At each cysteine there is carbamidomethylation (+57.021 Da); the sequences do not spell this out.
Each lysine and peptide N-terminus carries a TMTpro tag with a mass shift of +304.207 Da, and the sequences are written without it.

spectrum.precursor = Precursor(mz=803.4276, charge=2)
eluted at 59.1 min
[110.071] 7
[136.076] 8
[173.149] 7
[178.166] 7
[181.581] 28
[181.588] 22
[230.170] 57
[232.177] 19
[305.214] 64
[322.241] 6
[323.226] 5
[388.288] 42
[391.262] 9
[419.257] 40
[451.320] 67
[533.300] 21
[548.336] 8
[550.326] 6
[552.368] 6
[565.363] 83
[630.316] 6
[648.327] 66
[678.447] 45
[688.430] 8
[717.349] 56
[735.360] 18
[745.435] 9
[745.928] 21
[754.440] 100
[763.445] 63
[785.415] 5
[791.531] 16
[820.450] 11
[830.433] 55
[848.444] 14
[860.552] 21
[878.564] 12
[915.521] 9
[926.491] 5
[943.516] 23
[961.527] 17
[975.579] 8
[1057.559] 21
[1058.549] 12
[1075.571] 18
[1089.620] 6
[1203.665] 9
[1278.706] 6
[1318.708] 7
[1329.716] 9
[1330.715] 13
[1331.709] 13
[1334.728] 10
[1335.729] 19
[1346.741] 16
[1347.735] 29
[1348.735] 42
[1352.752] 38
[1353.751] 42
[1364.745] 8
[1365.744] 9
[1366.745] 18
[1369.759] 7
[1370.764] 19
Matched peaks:
451.32 y1 +K
565.36 y2 +N
678.45 y3 +I
791.53 y4 +I
419.26 b1 +N
533.30 b2 +N
648.33 b3 +D
548.34 y2-NH3
860.55 y5-H3PO4
975.58 y6-H3PO4
1089.62 y7-H3PO4
630.32 b3-H2O
717.35 b4-H3PO4
830.43 b5-H3PO4
943.52 b6-H3PO4
1057.56 b7-H3PO4
391.26 a1
754.44 precursor-H3PO4^2
305.21 tag ion
Likeliest peptide: NNDS(+79.97)IINK (99%)
Modifications: phosphorylation on S4
Formula: C53[13C]14H115N14[15N]4O24P
Error: -0.9 ppm
Share of listed intensity explained: 49%
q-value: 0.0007
From protein: diacylglycerol kinase (ATP) (PF3D7_0930500, Q8I2K9)
Organism: Plasmodium falciparum
Neutral mass: 1604.841 Da

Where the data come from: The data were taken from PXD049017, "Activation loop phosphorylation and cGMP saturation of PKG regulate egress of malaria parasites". The sample is from Plasmodium falciparum 3D7. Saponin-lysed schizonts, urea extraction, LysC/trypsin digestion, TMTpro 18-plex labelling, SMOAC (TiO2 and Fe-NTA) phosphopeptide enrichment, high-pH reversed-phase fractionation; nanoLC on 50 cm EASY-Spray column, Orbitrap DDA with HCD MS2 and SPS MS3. Enzyme: trypsin. Measured on Orbitrap Eclipse (HCD).